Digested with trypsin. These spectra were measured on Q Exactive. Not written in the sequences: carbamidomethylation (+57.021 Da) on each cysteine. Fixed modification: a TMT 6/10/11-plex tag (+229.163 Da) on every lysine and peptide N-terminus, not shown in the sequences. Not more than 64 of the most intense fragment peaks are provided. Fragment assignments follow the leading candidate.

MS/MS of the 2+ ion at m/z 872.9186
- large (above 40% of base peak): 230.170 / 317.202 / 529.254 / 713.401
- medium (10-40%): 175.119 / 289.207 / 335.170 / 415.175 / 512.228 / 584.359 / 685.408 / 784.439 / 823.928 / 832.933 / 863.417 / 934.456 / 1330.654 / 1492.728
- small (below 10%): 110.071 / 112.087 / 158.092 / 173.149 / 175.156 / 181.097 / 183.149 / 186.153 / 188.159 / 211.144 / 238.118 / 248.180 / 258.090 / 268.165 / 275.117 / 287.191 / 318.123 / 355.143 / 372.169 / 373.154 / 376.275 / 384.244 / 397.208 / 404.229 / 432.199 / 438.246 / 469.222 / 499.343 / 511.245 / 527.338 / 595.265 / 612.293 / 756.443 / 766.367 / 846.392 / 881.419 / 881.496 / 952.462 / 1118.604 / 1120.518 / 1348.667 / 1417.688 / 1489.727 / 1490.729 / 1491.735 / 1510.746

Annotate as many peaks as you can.
175.119 is y_1 +R, 432.199 is y_3 +PC, 529.254 is y_4 +P, 317.202 is b_1 +S, 527.338 is b_3 +PL, 584.359 is b_4 +G, 713.401 is b_5 +E, 784.439 is b_6 +A, 881.496 is b_7 +P, 158.092 is y_1-17, 318.123 is y_2-17, 415.175 is y_3-17, 511.245 is y_4-18, 512.228 is y_4-17, 612.293 is y_5-98, 766.367 is y_7-98, 863.417 is y_8-98, 934.456 is y_9-98, 1120.518 is y_11-98, 1330.654 is y_13-98, 1118.604 is b_10-98, 289.207 is a_1, 499.343 is a_3, 685.408 is a_5, 756.443 is a_6, 823.928 is p-98^2, 183.149 is int. PL-28, 211.144 is int. PL, 258.090 is int. PC, 268.165 is int. PLG, 355.143 is int. PPC, 397.208 is int. PLGE, 112.087 is immonium R-17, 230.170 is cleaved tag

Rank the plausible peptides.
  SPLGEAPPGT[Phospho]PPCR (near certain, 99%)

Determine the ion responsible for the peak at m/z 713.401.
The peak at m/z 713.401 is the ion b_5, which here means the first 5 residues (SPLGE), charge 1+.

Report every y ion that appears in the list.
y1, y3 and y4.

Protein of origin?
Zinc finger protein 428 (ZNF428, Q96B54), residues 99 to 112.

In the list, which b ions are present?
b1, b3, b4, b5, b6 and b7.